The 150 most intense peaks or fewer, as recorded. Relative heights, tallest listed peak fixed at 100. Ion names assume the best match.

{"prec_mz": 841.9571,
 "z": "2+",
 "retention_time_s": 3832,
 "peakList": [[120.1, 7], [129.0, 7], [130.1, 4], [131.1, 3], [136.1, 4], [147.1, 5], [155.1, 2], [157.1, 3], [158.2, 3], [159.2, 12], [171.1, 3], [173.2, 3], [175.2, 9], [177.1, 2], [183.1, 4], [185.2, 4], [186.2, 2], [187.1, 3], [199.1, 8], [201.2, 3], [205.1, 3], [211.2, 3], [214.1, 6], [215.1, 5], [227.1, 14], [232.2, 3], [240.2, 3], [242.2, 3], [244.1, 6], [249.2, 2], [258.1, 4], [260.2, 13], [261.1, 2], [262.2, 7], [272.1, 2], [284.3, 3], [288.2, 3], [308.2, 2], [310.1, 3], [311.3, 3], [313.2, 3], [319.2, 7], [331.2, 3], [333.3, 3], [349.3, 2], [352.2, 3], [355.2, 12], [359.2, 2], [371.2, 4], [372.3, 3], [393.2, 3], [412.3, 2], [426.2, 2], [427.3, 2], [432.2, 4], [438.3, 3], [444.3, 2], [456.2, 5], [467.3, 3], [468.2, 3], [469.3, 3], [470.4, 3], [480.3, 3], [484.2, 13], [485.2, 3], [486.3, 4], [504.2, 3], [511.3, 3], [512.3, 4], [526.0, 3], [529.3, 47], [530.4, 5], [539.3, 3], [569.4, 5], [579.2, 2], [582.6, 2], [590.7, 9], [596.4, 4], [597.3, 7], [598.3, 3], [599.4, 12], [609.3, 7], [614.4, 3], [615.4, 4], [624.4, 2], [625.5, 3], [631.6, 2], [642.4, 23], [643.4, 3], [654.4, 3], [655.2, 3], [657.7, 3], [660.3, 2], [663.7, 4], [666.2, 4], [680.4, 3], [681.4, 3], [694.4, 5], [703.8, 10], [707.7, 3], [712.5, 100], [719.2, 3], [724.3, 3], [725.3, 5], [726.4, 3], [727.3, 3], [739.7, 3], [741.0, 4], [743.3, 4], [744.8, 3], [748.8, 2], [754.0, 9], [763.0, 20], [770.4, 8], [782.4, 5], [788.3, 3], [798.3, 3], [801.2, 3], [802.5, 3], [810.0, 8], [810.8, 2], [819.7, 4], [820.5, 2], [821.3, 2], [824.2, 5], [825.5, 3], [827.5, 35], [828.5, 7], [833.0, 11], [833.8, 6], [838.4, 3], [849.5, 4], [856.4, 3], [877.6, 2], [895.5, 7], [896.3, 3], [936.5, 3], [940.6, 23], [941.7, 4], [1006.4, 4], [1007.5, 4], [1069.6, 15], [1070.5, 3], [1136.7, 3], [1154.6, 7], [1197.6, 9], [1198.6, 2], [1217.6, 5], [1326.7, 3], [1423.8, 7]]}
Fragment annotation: 175.2 y1, 262.2 y2, 319.2 y3, 432.2 y4, 529.3 y5, 642.4 y6, 770.4 y7, 827.5 y8, 940.6 y9, 1069.6 y10, 1197.6 y11, 599.4 y11^2+, 1326.7 y12, 1423.8 y13, 712.5 y13^2+, 763.0 y14^2+, 159.2 b2, 260.2 b3, 486.3 b5, 614.4 b6, 743.3 b7, 856.4 b8, 1154.6 b11, 754.0 y14-18^2+, 468.2 b5-18, 597.3 b6-17, 725.3 b7-18, 838.4 b8-18, 895.5 b9-18, 1136.7 b11-18, 232.2 a3, 833.0 precursor-18^2+, 530.4 y5 13C, 598.3 b6-17 13C, 643.4 y6 13C, 828.5 y8 13C, 941.7 y9 13C, 1070.5 y10 13C, 1198.6 y11 13C
Best match: SATPEQELGKLPLGSR
Posterior probability: 0.99
Modified residues: none
Chemical formula: C72H123N21O25
Precursor error: -0.1 ppm
Order not shown by the fragments: S1-A2

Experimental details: This sample is of Salmonella phage SPN3US origin. Experimental condition: material: cells; medium: M9CA medium with glucose. The protease here was trypsin. MS/MS acquired on Orbitrap Fusion Lumos. Expect fragment mass errors of up to 0.5 m/z.